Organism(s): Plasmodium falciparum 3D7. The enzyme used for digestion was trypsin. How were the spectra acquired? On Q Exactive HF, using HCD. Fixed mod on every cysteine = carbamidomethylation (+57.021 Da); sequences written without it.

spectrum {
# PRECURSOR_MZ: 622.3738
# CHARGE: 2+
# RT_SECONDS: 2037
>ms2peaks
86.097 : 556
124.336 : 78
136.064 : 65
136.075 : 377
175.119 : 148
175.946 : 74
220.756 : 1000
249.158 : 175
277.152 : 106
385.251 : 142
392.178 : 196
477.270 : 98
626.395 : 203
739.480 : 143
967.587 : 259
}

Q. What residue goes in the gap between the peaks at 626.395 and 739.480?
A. A gap of 113.085 fits leucine or isoleucine (L/I), residue mass 113.084.

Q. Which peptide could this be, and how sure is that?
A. IYDLILQPIR
Certainty: 99%

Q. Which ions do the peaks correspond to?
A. 86.097 = Imm-L/I, 136.075 = Imm-Y, 967.587 = y8, 626.395 = y5, 392.178 = b3, 249.158 = a2, 175.119 = y1, 739.480 = y6, 385.251 = y3, 277.152 = b2

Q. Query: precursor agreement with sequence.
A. Theoretical m/z = 622.3741, thus error = -0.5 ppm.

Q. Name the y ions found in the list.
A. y1, y3, y5, y6 and y8.

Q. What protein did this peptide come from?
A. Acyl-CoA synthetase (PF3D7_1238800, Q8I535), residues 504 to 513.

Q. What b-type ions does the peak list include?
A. b2 and b3.